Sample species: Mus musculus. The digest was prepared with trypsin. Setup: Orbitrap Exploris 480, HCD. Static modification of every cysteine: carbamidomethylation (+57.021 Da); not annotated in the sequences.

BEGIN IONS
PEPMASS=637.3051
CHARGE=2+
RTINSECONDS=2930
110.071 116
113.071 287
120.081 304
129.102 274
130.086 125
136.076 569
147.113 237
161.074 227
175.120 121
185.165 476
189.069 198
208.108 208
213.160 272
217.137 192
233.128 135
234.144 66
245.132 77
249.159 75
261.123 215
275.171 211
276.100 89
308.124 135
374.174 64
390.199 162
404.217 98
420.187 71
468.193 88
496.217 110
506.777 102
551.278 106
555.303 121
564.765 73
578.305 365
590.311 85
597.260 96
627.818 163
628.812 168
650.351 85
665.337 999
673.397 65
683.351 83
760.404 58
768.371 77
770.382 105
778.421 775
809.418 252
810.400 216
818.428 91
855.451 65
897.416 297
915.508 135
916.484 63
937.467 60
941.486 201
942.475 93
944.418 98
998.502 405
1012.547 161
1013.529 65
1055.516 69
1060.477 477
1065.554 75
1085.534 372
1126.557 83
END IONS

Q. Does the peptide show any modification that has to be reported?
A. Modifications to report: none.

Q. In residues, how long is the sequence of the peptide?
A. 12 residues.

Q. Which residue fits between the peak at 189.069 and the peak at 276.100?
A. Subtraction gives 87.031, which matches the residue mass of serine (S) (87.032).

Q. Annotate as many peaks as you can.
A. 175.120: y1, 578.305: y5, 665.337: y6, 778.421: y7, 941.486: y8, 998.502: y9, 1085.534: y10, 189.069: b2, 276.100: b3, 760.404: y7-H2O, 161.074: a2, 308.124: SGY internal, 420.187: SGFQ internal, 120.081: Imm-F, 136.076: Imm-Y

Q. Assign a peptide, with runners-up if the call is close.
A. GMSGYLSGFQAR [very high]